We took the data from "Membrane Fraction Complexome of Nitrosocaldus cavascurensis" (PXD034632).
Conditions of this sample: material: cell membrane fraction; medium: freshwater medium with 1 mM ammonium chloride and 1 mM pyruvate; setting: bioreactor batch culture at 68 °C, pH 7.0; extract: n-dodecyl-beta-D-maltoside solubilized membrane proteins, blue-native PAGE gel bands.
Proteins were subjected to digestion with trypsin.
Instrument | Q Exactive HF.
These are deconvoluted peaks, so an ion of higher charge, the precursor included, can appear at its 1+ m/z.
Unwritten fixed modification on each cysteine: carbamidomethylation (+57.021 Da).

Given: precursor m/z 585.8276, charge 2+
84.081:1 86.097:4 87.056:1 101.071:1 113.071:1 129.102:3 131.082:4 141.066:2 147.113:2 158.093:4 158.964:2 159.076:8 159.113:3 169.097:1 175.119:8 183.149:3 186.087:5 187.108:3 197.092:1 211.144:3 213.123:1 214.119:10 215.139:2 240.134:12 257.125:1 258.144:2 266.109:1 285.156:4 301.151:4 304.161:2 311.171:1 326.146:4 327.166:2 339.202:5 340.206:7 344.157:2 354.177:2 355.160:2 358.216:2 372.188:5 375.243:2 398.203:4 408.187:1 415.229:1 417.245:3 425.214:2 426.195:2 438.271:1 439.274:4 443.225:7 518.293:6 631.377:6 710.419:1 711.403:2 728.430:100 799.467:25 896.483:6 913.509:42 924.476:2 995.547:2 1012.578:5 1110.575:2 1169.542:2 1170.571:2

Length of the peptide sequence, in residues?
Number of residues: 11.

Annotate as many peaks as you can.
{"86.097": "immonium L/I", "87.056": "immonium N", "131.082": "a2", "141.066": "b2-H2O", "158.093": "y1-NH3", "159.076": "b2", "159.113": "internal SV-CO", "169.097": "internal AP", "175.119": "y1", "183.149": "internal PL-CO", "186.087": "internal NA", "187.108": "internal SV", "211.144": "internal PL", "214.119": "internal VN", "215.139": "internal LT", "240.134": "b3-H2O", "258.144": "b3", "285.156": "internal VNA", "301.151": "internal SVN", "304.161": "y2", "354.177": "b4-H2O", "355.160": "b4-NH3", "372.188": "b4", "415.229": "a5", "417.245": "y3", "425.214": "b5-H2O", "426.195": "b5-NH3", "443.225": "b5", "518.293": "y4", "631.377": "y5", "710.419": "y6-H2O", "711.403": "y6-NH3", "728.430": "y6", "799.467": "y7", "896.483": "y8-NH3", "913.509": "y8", "995.547": "y9-NH3", "1012.578": "y9"}

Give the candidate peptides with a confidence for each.
ASVNAPLTIER (0.99)

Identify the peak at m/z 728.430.
The m/z 728.430 peak is y6, meaning the last 6 residues (PLTIER), charge 1+.

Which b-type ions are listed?
b2, b3, b4 and b5.

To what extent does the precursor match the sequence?
We calculate m/z 585.8275, so the error is +0.2 ppm.

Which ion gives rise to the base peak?
That's y6 at m/z 728.430, in other words the last 6 residues (PLTIER), charge 1+.